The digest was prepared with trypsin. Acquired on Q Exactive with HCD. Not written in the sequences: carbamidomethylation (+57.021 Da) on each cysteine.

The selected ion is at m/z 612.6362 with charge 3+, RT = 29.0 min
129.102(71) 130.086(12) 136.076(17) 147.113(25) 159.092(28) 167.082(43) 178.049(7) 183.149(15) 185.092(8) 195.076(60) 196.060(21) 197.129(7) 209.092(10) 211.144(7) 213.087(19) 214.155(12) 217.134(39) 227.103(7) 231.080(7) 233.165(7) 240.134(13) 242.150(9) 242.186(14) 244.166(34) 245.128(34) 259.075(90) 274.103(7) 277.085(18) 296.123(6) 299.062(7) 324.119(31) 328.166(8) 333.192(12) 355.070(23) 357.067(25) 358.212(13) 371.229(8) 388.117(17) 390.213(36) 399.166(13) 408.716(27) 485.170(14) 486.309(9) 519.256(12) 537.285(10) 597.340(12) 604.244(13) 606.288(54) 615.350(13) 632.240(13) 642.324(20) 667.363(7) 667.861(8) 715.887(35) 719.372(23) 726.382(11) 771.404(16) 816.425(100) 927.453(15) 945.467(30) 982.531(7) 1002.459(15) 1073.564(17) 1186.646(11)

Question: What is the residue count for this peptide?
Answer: 15 residues in total.

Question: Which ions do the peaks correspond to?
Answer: 147.11 is y1, 333.19 is y2, 390.21 is y3, 519.26 is y4, 606.29 is y5, 719.37 is y6, 816.43 is y7, 408.72 is y7^2, 945.47 is y8, 1073.56 is y9, 537.29 is y9^2, 1186.65 is y10, 667.36 is y11^2, 715.89 is y12^2, 277.09 is b2, 129.10 is y1-H2O, 130.09 is y1-NH3, 927.45 is y8-H2O, 771.40 is y13-H2O^2, 213.09 is b2-CH4SO, 259.08 is b2-H2O, 388.12 is b3-H2O, 485.17 is b4-H2O, 632.24 is b5-H2O, 1002.46 is b8-H2O, 183.15 is int. PL-CO, 209.09 is int. EP-H2O, 211.14 is int. PL, 217.13 is int. PF-CO, 227.10 is int. EP, 242.19 is int. LK, 245.13 is int. PF, 274.10 is int. SEG, 358.21 is int. PFL, 371.23 is int. LKE, 486.31 is int. PFLK, 615.35 is int. PFLKE, 159.09 is W immonium, 667.86 is y11^2 M+1

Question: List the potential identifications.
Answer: EM(+15.99)EPFLKEPLSEGWK - 99%

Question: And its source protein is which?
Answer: Putative creatinine amidohydrolase (Cst_c10320, L7VIX2, Thermoclostridium stercorarium), residues 344 to 358.